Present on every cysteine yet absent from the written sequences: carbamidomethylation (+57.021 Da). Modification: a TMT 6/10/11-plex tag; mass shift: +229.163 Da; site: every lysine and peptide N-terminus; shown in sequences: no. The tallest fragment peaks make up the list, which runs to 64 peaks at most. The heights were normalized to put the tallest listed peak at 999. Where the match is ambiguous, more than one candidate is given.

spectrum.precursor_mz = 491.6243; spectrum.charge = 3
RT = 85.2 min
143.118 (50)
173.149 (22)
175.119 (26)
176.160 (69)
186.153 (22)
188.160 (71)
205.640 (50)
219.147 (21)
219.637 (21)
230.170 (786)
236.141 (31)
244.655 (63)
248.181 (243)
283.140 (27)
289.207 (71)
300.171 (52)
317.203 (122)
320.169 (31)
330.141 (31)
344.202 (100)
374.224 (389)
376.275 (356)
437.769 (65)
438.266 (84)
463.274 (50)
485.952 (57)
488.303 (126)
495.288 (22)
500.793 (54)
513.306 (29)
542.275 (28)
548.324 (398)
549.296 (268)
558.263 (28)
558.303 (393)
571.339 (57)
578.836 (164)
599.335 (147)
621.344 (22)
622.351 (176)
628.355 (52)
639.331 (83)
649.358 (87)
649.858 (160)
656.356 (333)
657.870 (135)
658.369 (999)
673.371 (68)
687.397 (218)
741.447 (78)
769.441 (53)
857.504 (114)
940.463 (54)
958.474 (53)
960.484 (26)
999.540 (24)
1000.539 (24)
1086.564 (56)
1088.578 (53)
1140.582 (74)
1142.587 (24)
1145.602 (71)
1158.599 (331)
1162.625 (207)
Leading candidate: SGPQGIRGDK (confidence 99%)
Modifications: only the fixed ones | Share of listed intensity explained: 48% | Cleavages seen: 7 of 9 | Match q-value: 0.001 | From protein: Collagen alpha-2(I) chain (COL1A2, P08123) | Position in protein: 999-1008 | Precursor neutral mass: 1471.851 Da
Marked peaks:
  230.170 whole tag
  283.140 GPQ internal
  289.207 a1
  317.203 b1
  344.202 y4-NH3²⁺
  374.224 b2
  376.275 y1
  437.769 y6²⁺
  463.274 b7²⁺
  485.952 precursor-NH3³⁺
  548.324 y3
  549.296 b9²⁺
  571.339 a4
  578.836 y9²⁺
  599.335 b4
  639.331 b5-NH3
  656.356 b5
  687.397 y4-NH3
  741.447 a6
  769.441 b6
  857.504 y6-NH3

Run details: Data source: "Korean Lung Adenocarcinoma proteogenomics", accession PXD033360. The sample is from Homo sapiens. Recorded for this sample: material: lung tissue; clinical group: never-smoker lung adenocarcinoma without EGFR or ALK alteration; extract: tryptic peptides, high-pH reversed-phase fraction, global proteome; fraction: 18. Proteins were subjected to digestion with trypsin. Which instrument and fragmentation? Q Exactive and HCD.